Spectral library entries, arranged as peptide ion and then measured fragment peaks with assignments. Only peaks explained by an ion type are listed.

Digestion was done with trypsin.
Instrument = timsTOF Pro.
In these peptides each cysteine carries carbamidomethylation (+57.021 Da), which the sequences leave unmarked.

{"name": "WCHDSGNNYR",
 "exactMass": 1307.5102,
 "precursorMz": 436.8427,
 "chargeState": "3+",
 "peaks": {"320.168": [16, "y2-H2O"], "338.180": [100, "y2"], "373.147": [15, "int SGNN"], "434.215": [13, "y3-H2O"], "452.221": [49, "y3"], "472.705": [12, "y8-H2O++"], "481.705": [12, "y8++"], "561.723": [45, "y9++"], "566.267": [28, "y4"], "606.264": [27, "y5-NH3"], "623.286": [50, "y5"], "693.300": [13, "y6-NH3"], "710.319": [39, "y6"]}}
Estimated confidence: near certain, 99%

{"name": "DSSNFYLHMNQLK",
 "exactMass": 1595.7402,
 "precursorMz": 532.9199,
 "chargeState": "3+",
 "peaks": {"283.144": [6, "int FY-CO"], "289.116": [5, "int SSN"], "311.138": [9, "int FY"], "349.151": [21, "int SNF"], "383.151": [7, "int HMN"], "485.273": [9, "y4-NH3"], "502.297": [34, "y4"], "511.206": [9, "int HMNQ"], "512.212": [10, "int SNFY"], "515.259": [4, "y8-NH3++"], "551.204": [6, "b5"], "561.278": [7, "int FYLH"], "616.310": [14, "y5-NH3"], "633.336": [65, "y5"], "689.336": [9, "y11-NH3++"], "741.359": [5, "y12++"], "770.396": [100, "y6"], "883.481": [73, "y7"], "1046.541": [51, "y8"], "1193.608": [50, "y9"], "1290.626": [18, "y10-NH3"], "1307.656": [26, "y10"], "1394.677": [30, "y11"]}}
Estimated confidence: near certain, 99%